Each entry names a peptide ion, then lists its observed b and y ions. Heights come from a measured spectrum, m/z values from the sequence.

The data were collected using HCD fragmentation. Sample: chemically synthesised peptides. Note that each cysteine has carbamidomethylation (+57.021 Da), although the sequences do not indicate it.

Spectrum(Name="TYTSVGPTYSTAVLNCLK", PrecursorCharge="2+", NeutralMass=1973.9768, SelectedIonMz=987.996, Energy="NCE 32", peak_list=[(147.113,6,"y1"),(260.197,5,"y2"),(265.118,89,"b2"),(366.166,23,"b3"),(420.228,19,"y3"),(453.198,8,"b4"),(534.270,52,"y4"),(552.266,4,"b5"),(609.288,4,"b6"),(635.329,2,"y11 2+"),(647.354,51,"y5"),(683.855,11,"y12 2+"),(712.366,7,"y13 2+"),(746.423,25,"y6"),(761.900,2,"y14 2+"),(817.460,21,"y7"),(918.508,21,"y8"),(1005.540,51,"y9"),(1168.603,22,"y10"),(1269.651,8,"y11"),(1366.703,51,"y12"),(1423.725,100,"y13"),(1522.793,11,"y14"),(1609.825,6,"y15"),(1710.873,4,"y16")])

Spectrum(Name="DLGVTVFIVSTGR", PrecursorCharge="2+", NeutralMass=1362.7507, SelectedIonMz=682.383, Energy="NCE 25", peak_list=[(175.119,2,"y1"),(229.118,13,"b2"),(232.140,2,"y2"),(286.140,48,"b3"),(333.188,6,"y3"),(385.208,23,"b4"),(420.220,19,"y4"),(486.256,12,"b5"),(490.282,1,"y9 2+"),(519.289,20,"y5"),(539.816,1,"y10 2+"),(568.327,4,"y11 2+"),(585.324,10,"b6"),(624.869,1,"y12 2+"),(632.373,22,"y6"),(732.393,5,"b7"),(779.441,69,"y7"),(845.477,5,"b8"),(878.509,29,"y8"),(944.545,2,"b9"),(979.557,100,"y9"),(1031.577,3,"b10"),(1078.625,3,"y10"),(1135.647,19,"y11")])

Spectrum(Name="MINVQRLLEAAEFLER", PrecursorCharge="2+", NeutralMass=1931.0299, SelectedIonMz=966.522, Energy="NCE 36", peak_list=[(175.119,100,"y1"),(245.132,14,"b2"),(359.175,51,"b3"),(564.314,50,"y4"),(742.403,13,"b6"),(764.394,13,"y6"),(835.431,48,"y7"),(964.473,14,"y8"),(1077.557,44,"y9"),(1097.614,22,"b9"),(1190.642,17,"y10"),(1368.730,52,"b12")])

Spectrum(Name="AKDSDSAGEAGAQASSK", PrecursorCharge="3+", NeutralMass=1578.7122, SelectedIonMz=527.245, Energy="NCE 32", peak_list=[(147.113,12,"y1"),(234.145,7,"y2"),(321.177,13,"y3"),(324.669,10,"y7 2+"),(338.151,4,"b7 2+"),(360.188,16,"y8 2+"),(392.214,19,"y4"),(431.183,8,"b9 2+"),(466.701,9,"b10 2+"),(495.212,6,"b11 2+"),(517.225,15,"b5"),(520.273,22,"y5"),(591.310,21,"y6"),(604.257,18,"b6"),(648.331,100,"y7"),(675.294,20,"b7"),(719.368,55,"y8"),(732.316,26,"b8"),(848.411,9,"y9"),(861.358,31,"b9")])

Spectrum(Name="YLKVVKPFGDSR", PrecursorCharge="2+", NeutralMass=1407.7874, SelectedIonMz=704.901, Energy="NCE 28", peak_list=[(175.119,7,"y1"),(262.151,100,"y2"),(277.155,11,"b2"),(405.250,17,"b3"),(502.780,3,"y9 2+"),(504.318,58,"b4"),(566.827,76,"y10 2+"),(603.386,43,"b5"),(623.369,12,"y11 2+"),(678.321,98,"y6"),(731.481,13,"b6"),(806.416,55,"y7"),(905.484,74,"y8"),(1004.552,55,"y9"),(1132.647,17,"y10"),(1147.651,49,"b10")])

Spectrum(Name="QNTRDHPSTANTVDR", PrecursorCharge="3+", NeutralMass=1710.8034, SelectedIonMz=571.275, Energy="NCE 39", peak_list=[(175.119,71,"y1"),(195.111,5,"y3 2+"),(290.146,10,"y2"),(376.675,16,"b6 2+"),(389.214,6,"y3"),(425.202,5,"b7 2+"),(468.718,6,"b8 2+"),(480.741,11,"y9 2+"),(490.262,29,"y4"),(500.258,9,"b4"),(604.305,47,"y5"),(615.284,76,"b5"),(675.342,60,"y6"),(752.343,80,"b6"),(776.390,63,"y7"),(792.380,12,"y14 2+"),(863.422,100,"y8"),(960.474,36,"y9")])

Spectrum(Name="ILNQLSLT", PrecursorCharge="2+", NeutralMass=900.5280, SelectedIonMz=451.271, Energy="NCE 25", peak_list=[(120.066,100,"y1"),(227.175,33,"b2"),(233.150,25,"y2"),(320.182,3,"y3"),(341.218,7,"b3"),(433.266,4,"y4"),(469.277,28,"b4"),(582.361,14,"b5"),(669.393,22,"b6"),(782.477,7,"b7")])

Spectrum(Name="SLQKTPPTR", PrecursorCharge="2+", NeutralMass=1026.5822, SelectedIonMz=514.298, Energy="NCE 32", peak_list=[(175.119,9,"y1"),(201.123,27,"b2"),(235.640,3,"y4 2+"),(329.182,16,"b3"),(350.211,7,"y6 2+"),(373.219,5,"y3"),(414.240,16,"y7 2+"),(457.277,6,"b4"),(470.272,100,"y4"),(470.782,6,"y8 2+"),(558.325,22,"b5"),(571.320,80,"y5"),(699.415,67,"y6"),(827.473,29,"y7")])

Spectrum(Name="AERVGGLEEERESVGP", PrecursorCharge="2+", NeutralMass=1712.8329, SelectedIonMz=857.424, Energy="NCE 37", peak_list=[(116.071,34,"y1"),(173.092,100,"y2"),(201.087,32,"b2"),(272.160,4,"y3"),(357.188,39,"b3"),(456.257,8,"b4"),(471.238,3,"b9 2+"),(513.278,7,"b5"),(570.299,5,"b6"),(613.810,20,"b11 2+"),(644.336,21,"y6"),(678.331,17,"b12 2+"),(683.383,11,"b7"),(721.847,14,"b13 2+"),(757.384,75,"y14 2+"),(771.381,8,"b14 2+"),(773.379,36,"y7"),(799.892,14,"b15 2+"),(812.426,29,"b8"),(821.905,3,"y15 2+"),(902.421,19,"y8"),(941.469,35,"b9"),(1031.464,14,"y9"),(1070.511,17,"b10"),(1144.548,9,"y10"),(1201.570,15,"y11"),(1258.591,55,"y12"),(1357.659,34,"y13")])

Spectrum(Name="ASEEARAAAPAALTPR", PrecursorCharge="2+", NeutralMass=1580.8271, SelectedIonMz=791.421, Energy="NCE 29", peak_list=[(159.076,4,"b2"),(175.119,20,"y1"),(272.172,14,"y2"),(373.219,9,"y3"),(513.254,16,"b11 2+"),(548.773,13,"b12 2+"),(583.344,100,"y12 2+"),(644.300,16,"b6"),(647.865,34,"y13 2+"),(715.337,7,"b7"),(725.430,30,"y7"),(786.374,8,"b8"),(796.468,16,"y8"),(857.411,14,"b9"),(867.505,23,"y9"),(938.542,32,"y10"),(1025.501,9,"b11"),(1096.538,18,"b12"),(1209.622,11,"b13"),(1310.670,32,"b14")])